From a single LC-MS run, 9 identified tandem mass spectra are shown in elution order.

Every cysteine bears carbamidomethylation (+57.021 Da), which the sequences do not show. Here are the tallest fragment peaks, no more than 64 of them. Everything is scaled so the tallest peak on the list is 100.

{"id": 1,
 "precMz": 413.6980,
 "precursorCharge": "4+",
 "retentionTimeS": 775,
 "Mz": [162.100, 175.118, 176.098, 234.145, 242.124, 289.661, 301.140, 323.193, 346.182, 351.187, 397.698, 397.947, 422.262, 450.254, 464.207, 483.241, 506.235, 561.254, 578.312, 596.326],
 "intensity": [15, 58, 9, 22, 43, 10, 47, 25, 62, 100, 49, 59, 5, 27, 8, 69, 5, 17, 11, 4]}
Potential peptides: {"RGHVQSM(+15.99)DELHGNR": "high"}
Modified residues: oxidation on M7
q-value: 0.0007
Measured neutral mass: 1650.763 Da
Residues whose order the peaks leave open: R1-H3, S6-D8, G12-N13
Assigned peaks: 175.118 [y1]; 176.098 [b3²⁺]; 242.124 [y4²⁺]; 289.661 [b5²⁺]; 323.193 [a3]; 346.182 [y3]; 351.187 [b3]; 397.698 [precursor-CH4SO⁴⁺]; 397.947 [precursor-CH4SO⁴⁺ iso1]; 422.262 [a4]; 450.254 [b4]; 464.207 [b8²⁺]; 483.241 [y4]; 578.312 [b5]; 596.326 [y5]

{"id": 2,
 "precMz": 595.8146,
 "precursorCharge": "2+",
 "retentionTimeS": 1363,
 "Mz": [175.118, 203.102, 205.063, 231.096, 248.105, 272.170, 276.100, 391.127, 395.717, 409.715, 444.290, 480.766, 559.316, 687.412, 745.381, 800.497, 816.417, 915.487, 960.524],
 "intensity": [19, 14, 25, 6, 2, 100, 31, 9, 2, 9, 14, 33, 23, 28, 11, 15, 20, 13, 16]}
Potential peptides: {"TECLKDVVAR": "high"}
Modified residues: only the fixed ones
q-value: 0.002
Measured neutral mass: 1189.615 Da
Residues whose order the peaks leave open: T1-E2, V7-A9
Assigned peaks: 175.118 [y1]; 203.102 [a2]; 231.096 [b2]; 391.127 [b3]; 444.290 [y4]; 480.766 [y8²⁺]; 559.316 [y5]; 687.412 [y6]; 800.497 [y7]; 960.524 [y8]

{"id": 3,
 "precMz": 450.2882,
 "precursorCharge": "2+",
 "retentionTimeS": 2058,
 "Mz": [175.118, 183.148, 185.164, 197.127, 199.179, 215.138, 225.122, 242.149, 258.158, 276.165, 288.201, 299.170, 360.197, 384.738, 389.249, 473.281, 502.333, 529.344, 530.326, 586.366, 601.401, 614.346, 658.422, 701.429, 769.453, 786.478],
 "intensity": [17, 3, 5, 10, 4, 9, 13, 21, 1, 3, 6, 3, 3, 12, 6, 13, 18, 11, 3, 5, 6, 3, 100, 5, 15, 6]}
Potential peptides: {"LQGVLITR": "high"}
Modified residues: none
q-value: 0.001
Measured neutral mass: 898.562 Da
Residues whose order the peaks leave open: none
Assigned peaks: 175.118 [y1]; 197.127 [int IT-H2O]; 215.138 [int IT]; 225.122 [b2-NH3]; 242.149 [b2]; 258.158 [y2-H2O]; 276.165 [y2]; 299.170 [b3]; 384.738 [y7-H2O²⁺]; 389.249 [y3]; 502.333 [y4]; 601.401 [y5]; 658.422 [y6]; 769.453 [y7-NH3]; 786.478 [y7]

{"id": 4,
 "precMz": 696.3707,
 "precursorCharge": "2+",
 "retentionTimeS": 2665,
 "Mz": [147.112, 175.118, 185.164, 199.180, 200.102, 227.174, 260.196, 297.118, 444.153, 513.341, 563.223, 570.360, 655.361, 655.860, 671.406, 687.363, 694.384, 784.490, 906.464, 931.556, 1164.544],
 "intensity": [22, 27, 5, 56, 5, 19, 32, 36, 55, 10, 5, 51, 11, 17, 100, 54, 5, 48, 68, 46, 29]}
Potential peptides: {"QANM(+15.99)FITGPGVIK": "high"}
Modified residues: oxidation on M4
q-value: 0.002
Measured neutral mass: 1390.727 Da
Residues whose order the peaks leave open: Q1-A2, N3-M4, P9-V11
Assigned peaks: 147.112 [y1]; 200.102 [b2]; 260.196 [y2]; 297.118 [b3-NH3]; 444.153 [b4-NH3]; 513.341 [y5]; 570.360 [y6]; 671.406 [y7]; 687.363 [precursor-H2O²⁺]; 784.490 [y8]; 931.556 [y9]

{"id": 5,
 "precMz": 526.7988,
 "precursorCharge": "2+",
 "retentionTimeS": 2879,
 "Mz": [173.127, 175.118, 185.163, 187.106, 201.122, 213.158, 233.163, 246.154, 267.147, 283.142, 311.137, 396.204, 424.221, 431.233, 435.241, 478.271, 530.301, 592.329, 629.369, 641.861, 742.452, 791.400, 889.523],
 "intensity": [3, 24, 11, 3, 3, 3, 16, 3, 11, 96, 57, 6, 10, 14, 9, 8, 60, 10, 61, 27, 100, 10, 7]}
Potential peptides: {"YFLVVNAAR": "high"}
Modified residues: none
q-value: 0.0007
Measured neutral mass: 1051.583 Da
Residues whose order the peaks leave open: N6-A7
Assigned peaks: 175.118 [y1]; 185.163 [int LV-CO]; 213.158 [int LV]; 246.154 [y2]; 283.142 [a2]; 311.137 [b2]; 424.221 [b3]; 431.233 [y4]; 530.301 [y5]; 629.369 [y6]; 742.452 [y7]; 889.523 [y8]

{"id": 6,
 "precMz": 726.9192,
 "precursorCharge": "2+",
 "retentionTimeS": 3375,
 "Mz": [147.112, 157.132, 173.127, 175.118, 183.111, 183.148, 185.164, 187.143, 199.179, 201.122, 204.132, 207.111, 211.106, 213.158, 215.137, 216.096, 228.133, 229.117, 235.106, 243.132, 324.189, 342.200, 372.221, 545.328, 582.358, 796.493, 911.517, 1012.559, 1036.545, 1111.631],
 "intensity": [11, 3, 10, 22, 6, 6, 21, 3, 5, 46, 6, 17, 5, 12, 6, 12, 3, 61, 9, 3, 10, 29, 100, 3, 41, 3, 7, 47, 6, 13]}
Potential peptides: {"EVIVTDTLPIPAGK": "high"}
Modified residues: none
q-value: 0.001
Measured neutral mass: 1451.824 Da
Residues whose order the peaks leave open: E1-V2, T7-L8, P9-I10, P11-A12
Assigned peaks: 147.112 [y1]; 185.164 [int VI-CO]; 187.143 [int TL-CO]; 201.122 [a2]; 204.132 [y2]; 211.106 [b2-H2O]; 213.158 [int VI]; 215.137 [int TL]; 229.117 [b2]; 324.189 [b3-H2O]; 342.200 [b3]; 372.221 [y4]; 582.358 [y6]; 796.493 [y8]; 911.517 [y9]; 1012.559 [y10]; 1111.631 [y11]

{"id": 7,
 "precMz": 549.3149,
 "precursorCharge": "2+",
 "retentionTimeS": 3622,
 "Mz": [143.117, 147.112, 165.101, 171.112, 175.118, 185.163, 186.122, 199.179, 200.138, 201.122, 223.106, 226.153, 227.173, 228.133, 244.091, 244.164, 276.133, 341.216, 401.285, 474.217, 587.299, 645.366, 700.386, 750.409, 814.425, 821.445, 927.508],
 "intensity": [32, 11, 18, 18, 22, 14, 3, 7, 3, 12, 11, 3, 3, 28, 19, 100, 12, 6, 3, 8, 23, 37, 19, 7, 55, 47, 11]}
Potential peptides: {"GLINLLDDPK": "high"}
Modified residues: none
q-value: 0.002
Measured neutral mass: 1096.615 Da
Residues whose order the peaks leave open: G1-L2
Assigned peaks: 143.117 [a2]; 147.112 [y1]; 171.112 [b2]; 199.179 [int LI-CO]; 200.138 [int IN-CO]; 226.153 [y2-H2O]; 227.173 [int LI]; 228.133 [int IN]; 244.164 [y2]; 341.216 [int LIN]; 474.217 [y4]; 587.299 [y5]; 700.386 [y6]; 814.425 [y7]; 927.508 [y8]

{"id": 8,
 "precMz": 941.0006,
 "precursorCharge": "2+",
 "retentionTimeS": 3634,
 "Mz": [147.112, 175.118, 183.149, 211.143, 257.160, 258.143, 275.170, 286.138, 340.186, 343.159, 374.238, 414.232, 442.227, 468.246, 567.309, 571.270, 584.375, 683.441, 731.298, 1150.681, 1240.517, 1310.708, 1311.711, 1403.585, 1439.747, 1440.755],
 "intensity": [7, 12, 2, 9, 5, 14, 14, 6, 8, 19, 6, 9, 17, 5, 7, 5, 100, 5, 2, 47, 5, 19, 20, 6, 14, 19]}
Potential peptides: {"GDLGVECPLEQVPLVQK": "fairly high"}
Modified residues: only the fixed ones
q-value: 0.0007
Measured neutral mass: 1879.987 Da
Residues whose order the peaks leave open: G1-L3, P8-Q11, P13-L14
Assigned peaks: 147.112 [y1]; 183.149 [int PL-CO]; 211.143 [int PL]; 257.160 [y2-H2O]; 258.143 [a3]; 275.170 [y2]; 286.138 [b3]; 340.186 [int PLE]; 343.159 [b4]; 374.238 [y3]; 414.232 [a5]; 442.227 [b5]; 468.246 [int PLEQ]; 567.309 [int PLEQV]; 571.270 [b6]; 584.375 [y5]; 683.441 [y6]; 731.298 [b7]; 1150.681 [y10]; 1310.708 [y11]; 1311.711 [y11 iso1]; 1439.747 [y12]; 1440.755 [y12 iso1]

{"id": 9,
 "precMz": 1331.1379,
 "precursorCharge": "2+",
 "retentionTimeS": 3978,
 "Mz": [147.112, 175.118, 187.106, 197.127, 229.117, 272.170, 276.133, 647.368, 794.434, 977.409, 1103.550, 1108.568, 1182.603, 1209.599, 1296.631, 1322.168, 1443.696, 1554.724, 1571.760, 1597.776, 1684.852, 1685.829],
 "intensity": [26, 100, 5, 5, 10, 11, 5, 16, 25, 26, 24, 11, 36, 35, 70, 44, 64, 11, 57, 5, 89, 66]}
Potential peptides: {"GFAEAESDGIIQFSTGGAEFGSGLSVK": "fairly high"}
Modified residues: none
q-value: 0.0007
Measured neutral mass: 2660.261 Da
Residues whose order the peaks leave open: G1-A3, E4-I10, G16-E19, G21-V26
Assigned peaks: 147.112 [y1]; 187.106 [int SV]; 276.133 [b3]; 647.368 [y7]; 794.434 [y8]; 977.409 [b10]; 1108.568 [y12]; 1209.599 [y13]; 1296.631 [y14]; 1443.696 [y15]; 1554.724 [y16-NH3]; 1571.760 [y16]; 1684.852 [y17]

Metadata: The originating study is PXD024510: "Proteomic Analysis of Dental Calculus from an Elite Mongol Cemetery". Sample conditions: organism: Homo sapiens; material: dental calculus (archaeological); extract: SP3 protein extraction, trypsin digest. Protease used: trypsin. Spectra from Q Exactive.